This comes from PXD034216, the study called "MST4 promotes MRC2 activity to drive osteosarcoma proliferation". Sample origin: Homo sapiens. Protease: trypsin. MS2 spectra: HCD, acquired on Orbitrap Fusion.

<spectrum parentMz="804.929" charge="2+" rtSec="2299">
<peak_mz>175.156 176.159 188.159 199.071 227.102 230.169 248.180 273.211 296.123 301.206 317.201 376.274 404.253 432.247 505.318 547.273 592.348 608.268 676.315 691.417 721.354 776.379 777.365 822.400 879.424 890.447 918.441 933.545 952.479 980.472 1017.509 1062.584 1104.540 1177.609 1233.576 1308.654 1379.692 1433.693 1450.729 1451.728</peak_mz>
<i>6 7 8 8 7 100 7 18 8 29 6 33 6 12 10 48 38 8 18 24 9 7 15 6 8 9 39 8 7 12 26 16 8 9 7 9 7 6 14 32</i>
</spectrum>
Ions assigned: y1 at 376.274 | y2 at 505.318 | y3 at 592.348 | y4 at 691.417 | y6 at 933.545 | y7 at 1062.584 | y8 at 1177.609 | y9 at 1308.654 | b1 at 301.206 | b2 at 432.247 | b3 at 547.273 | b4 at 676.315 | b6 at 918.441 | b7 at 1017.509 | b8 at 1104.540 | b9 at 1233.576 | a1 at 273.211 | a2 at 404.253 | a6 at 890.447 | tag ion at 230.169
ID: [TMT6plex]-AMDEEIVSEK[TMT6plex]
Probability correct: 99%
Modifications: a TMT 6/10/11-plex tag on the N-terminus and a TMT 6/10/11-plex tag on K10; Explained intensity: 71%; Backbone bonds with an ion: 8 of 9; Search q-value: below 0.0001; Protein match: Sodium/hydrogen exchanger 6 (SLC9A6, Q92581); Position in protein: 52-61; Measured neutral mass: 1607.843 Da